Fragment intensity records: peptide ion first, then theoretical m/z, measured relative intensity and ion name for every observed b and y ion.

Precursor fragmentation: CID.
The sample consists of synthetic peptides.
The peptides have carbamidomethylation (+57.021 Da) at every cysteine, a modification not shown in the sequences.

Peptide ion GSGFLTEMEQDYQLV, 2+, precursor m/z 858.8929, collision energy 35
359.229 19 y3
462.235 25 b5
563.282 19 b6
637.319 37 y5
692.325 50 b7
765.378 56 y6
823.365 56 b8
894.420 44 y7
952.408 37 b9
1025.461 62 y8
1080.467 50 b10
1154.503 19 y9
1195.494 37 b11
1255.551 31 y10
1358.557 37 b12
1368.635 12 y11
1486.615 100 b13

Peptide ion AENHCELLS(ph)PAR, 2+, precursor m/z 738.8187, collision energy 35
246.156 4 y2
315.130 7 b3
343.209 100 y3
368.691 6 y6++
371.135 8 b6++
452.189 30 b4
484.219 8 b8++
510.207 57 y4
513.228 23 y8++
567.718 12 b9++
581.757 57 y9++
612.219 37 b5
616.244 11 b10++
623.291 51 y5
638.779 89 y10++
651.763 11 b11++
703.300 37 y11++
741.262 4 b6
854.346 35 b7
865.418 7 y7
967.430 72 b8
1025.449 12 y8
1162.507 4 y9
1231.481 2 b10
1276.550 2 y10
1302.518 11 b11

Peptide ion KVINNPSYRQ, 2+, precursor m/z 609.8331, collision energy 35
228.171 9 b2
303.178 6 y2
325.666 4 y5++
341.255 9 b3
455.298 3 b4
458.748 2 b8++
466.241 8 y3
496.251 3 y8++
536.799 30 b9++
545.786 20 y9++
553.273 16 y4
569.341 9 b5
650.326 100 y5
666.393 2 b6
753.425 3 b7
764.369 37 y6
878.411 52 y7
916.489 4 b8
991.496 75 y8
1072.590 2 b9
1090.564 33 y9

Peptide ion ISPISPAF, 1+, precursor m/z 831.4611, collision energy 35
298.176 6 b3
334.176 23 y3
411.260 3 b4
421.208 20 y4
498.292 15 b5
595.345 4 b6
631.345 100 y6
666.382 55 b7
718.377 5 y7

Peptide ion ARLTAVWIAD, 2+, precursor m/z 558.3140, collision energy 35
205.082 8 y2
318.166 5 y3
341.230 2 b3
399.735 5 b7++
442.277 8 b4
456.277 50 b8++
491.795 100 b9++
504.245 22 y4
513.314 8 b5
522.795 5 y9++
603.314 3 y5
612.383 26 b6
798.462 19 b7
911.546 31 b8

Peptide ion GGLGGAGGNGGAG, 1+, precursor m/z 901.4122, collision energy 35
375.162 2 y5
413.214 5 b6
470.236 4 b7
489.205 33 y7
527.257 8 b8
560.242 14 y8
617.264 21 y9
641.300 31 b9
674.285 47 y10
698.322 30 b10
755.343 25 b11
787.369 25 y11
826.380 100 b12
844.391 4 y12

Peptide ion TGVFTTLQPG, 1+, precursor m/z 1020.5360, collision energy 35
506.261 1 b5
607.309 4 b6
616.330 1 y6
720.393 18 b7
763.398 2 y7
848.451 100 b8
919.488 1 y9
945.504 2 b9